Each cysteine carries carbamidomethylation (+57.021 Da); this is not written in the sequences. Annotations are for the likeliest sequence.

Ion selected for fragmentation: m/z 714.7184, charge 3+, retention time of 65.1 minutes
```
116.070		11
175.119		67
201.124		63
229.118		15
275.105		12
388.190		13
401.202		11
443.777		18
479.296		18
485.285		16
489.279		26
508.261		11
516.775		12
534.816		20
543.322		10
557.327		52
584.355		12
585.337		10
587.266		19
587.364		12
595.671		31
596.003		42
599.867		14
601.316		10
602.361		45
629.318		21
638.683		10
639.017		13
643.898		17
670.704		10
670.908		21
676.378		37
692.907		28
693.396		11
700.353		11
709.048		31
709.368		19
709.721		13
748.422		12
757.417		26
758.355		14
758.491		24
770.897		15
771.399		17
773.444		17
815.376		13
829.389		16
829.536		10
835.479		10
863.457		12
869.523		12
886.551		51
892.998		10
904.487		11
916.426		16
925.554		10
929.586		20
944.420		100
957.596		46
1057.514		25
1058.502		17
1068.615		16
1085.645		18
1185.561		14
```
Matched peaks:
175.119,y1
201.124,a2
229.118,b2
401.202,int. EDK(+28.03)
443.777,y8 2+
479.296,y9 2+
489.279,y4
534.816,y10-NH3 2+
543.322,y10 2+
584.355,y5-H2O
585.337,y5-NH3
595.671,y16 3+
596.003,y16 3+ 13C
599.867,y11 2+
601.316,a5
602.361,y5
629.318,b5
638.683,y17 3+
639.017,y17 3+ 13C
676.378,y18 3+
692.907,y13 2+
709.048,prec-NH3 3+
748.422,y14-H2O 2+
757.417,y14 2+
758.355,b6
758.491,y6
770.897,b14 2+
771.399,b14 2+ 13C
815.376,b7
829.536,y7
835.479,y15 2+
869.523,y8-NH3
886.551,y8
892.998,y16 2+
916.426,a8
944.420,b8
957.596,y9
1057.514,b9
1068.615,y10-NH3
1085.645,y10
1185.561,b10
Call: DLEDK(+28.03)EGEIQAGAK(+28.03)LSLNR, probability 0.90
Elemental formula: C91H156N26O33; Mass error: +0.3 ppm; Bond coverage: 16 of 18; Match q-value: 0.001; Protein: Cytoplasmic dynein 1 intermediate chain 2 (Dync1i2, O88487); Protein positions: 225-243; Taxon: Mus musculus; Observed mass: 2141.133 Da; Residues whose order the peaks leave open: S16-N18

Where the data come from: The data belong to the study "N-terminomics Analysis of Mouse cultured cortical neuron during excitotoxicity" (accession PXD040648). The sample was prepared from Mus musculus. The study asks which neuronal proteins are proteolytically processed during glutamate-induced excitotoxicity, using N-terminomics (TAILS) on cultured mouse cortical neurons. Untreated neurons and neurons treated with 100 µM glutamate, with or without 20 µM calpeptin, for 30 or 240 min were differentially dimethyl-labelled and combined 1:1, in three biological replicates. These runs appear to be fractions of a calpeptin plus glutamate, 240 min, replicate 3 mix. The sample: strain: C57BL/6; material: primary cortical neurons (embryonic, 7 days in vitro); medium: neurobasal medium with B27; extract: N-terminal peptide enrichment (TAILS); fraction: fraction 1. Enzyme: trypsin. These are HCD spectra acquired on LTQ Orbitrap.